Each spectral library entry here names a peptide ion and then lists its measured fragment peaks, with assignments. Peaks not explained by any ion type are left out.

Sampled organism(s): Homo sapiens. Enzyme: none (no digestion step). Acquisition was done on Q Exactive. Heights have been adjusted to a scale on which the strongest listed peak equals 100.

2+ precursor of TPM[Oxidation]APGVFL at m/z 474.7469
670.322: 100 b7
279.170: 66 y2
132.102: 55 y1
417.180: 48 b4
642.328: 45 a7
571.253: 41 b6
652.313: 38 b7-H2O
316.132: 32 internal PM[Oxidation]A
606.324: 20 b7-CH4SO
817.389: 17 b8
569.273: 16 internal PM[Oxidation]APGV
245.095: 14 internal PM[Oxidation]
799.379: 11 b8-H2O
789.391: 10 a8
753.391: 10 b8-CH4SO
254.149: 8 internal PGV
346.142: 7 b3
389.187: 5 a4
399.171: 5 b4-H2O
353.182: 4 b4-CH4SO
470.206: 3 internal PM[Oxidation]APG
155.082: 3 internal PG
532.315: 3 y5
507.258: 3 b6-CH4SO
How sure: 99%

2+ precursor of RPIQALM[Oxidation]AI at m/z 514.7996
679.424: 100 b6
826.459: 93 b7
566.340: 53 b5
897.495: 30 b8
651.429: 22 a6
132.102: 21 y1
762.460: 20 b7-CH4SO
203.139: 18 y2
869.500: 17 a8
495.302: 12 b4
350.175: 6 y3
538.349: 6 a5
367.244: 5 b3
833.496: 5 b8-CH4SO
How sure: 99%

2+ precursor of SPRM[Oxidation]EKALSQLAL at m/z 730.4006
1144.575: 100 b10
1229.668: 83 a11
1328.696: 76 b12
1257.661: 70 b11
929.492: 55 b8
1126.570: 42 b10-H2O
1239.644: 41 b11-H2O
816.401: 27 b7
745.362: 18 b6
655.841: 14 b12-H2O++
185.129: 14 y2-H2O
1127.555: 13 b10-NH3
617.268: 12 b5
329.180: 11 internal EKA
1016.516: 11 b9
157.097: 9 a2
513.307: 8 y5-H2O
400.216: 7 internal ALSQ
203.139: 6 y2
How sure: 99%